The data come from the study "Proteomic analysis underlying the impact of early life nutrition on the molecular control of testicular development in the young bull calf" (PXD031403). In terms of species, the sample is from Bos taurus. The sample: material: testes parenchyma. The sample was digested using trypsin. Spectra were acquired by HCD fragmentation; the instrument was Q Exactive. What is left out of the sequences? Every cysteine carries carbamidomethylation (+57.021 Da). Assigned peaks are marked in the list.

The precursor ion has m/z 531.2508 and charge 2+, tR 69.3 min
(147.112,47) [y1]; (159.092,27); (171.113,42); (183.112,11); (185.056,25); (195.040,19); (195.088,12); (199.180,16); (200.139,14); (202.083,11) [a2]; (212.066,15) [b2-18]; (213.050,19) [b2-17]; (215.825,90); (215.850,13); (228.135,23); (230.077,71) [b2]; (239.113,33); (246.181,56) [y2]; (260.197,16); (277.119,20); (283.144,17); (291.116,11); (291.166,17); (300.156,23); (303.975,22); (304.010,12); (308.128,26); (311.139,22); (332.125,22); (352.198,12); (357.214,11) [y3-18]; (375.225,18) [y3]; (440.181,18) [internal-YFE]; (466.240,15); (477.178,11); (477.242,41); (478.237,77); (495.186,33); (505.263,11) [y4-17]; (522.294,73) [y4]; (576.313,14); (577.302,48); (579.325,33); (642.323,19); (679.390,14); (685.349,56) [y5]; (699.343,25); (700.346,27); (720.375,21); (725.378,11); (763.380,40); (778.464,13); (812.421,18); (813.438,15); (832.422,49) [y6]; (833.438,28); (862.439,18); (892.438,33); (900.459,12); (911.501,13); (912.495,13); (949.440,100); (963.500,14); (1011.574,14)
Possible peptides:
#1 DNFYFEVK - very high
Formula: C51H68N10O15 | Error: +0.5 ppm | Protein match: NAD(P) transhydrogenase, mitochondrial (NNT, P11024) | Location: 404-411 | Organism: Bos taurus